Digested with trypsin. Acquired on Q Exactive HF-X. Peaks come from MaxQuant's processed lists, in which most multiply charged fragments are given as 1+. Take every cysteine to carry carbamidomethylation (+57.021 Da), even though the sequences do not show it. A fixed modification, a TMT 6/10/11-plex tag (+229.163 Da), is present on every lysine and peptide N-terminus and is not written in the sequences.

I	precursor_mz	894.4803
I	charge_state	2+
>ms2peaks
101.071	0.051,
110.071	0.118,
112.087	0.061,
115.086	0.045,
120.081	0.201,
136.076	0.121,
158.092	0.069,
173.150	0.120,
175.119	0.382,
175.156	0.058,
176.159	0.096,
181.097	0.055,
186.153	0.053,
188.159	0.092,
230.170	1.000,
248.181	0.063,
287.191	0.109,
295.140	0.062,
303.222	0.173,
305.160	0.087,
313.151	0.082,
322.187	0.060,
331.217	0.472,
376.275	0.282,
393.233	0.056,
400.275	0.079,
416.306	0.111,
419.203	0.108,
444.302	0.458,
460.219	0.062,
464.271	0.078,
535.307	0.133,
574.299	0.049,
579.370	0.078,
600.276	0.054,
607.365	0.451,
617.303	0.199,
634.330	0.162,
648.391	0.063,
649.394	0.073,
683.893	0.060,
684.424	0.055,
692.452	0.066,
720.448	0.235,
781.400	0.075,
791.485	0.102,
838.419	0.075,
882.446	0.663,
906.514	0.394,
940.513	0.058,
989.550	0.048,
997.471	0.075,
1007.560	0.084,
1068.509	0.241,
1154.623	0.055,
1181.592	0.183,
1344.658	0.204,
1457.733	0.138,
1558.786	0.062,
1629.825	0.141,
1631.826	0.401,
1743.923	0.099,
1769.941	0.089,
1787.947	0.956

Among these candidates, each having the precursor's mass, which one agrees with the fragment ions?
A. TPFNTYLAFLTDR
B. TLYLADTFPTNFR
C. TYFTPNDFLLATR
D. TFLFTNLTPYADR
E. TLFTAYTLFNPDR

TLYLADTFPTNFR, labeled B.

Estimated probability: 99%
Peak assignments: 175.119 y1+; 322.187 y2+; 634.330 y5+; 781.400 y6+; 882.446 y7+; 997.471 y8+; 1068.509 y9+; 1181.592 y10+; 1344.658 y11+; 1457.733 y12+; 331.217 b1+; 444.302 b2+; 607.365 b3+; 720.448 b4+; 791.485 b5+; 906.514 b6+; 1007.560 b7+; 1154.623 b8+; 158.092 y1-NH3+; 305.160 y2-NH3+; 419.203 y3-NH3+; 617.303 y5-NH3+; 989.550 b7-H2O+; 303.222 a1+; 416.306 a2+; 579.370 a3+; 692.452 a4+; 1787.947 precursor+; 295.140 int. PTN-H2O; 313.151 int. PTN; 460.219 int. FPTN; 112.087 imm(R-NH3); 120.081 imm(F); 136.076 imm(Y); 230.170 tag ion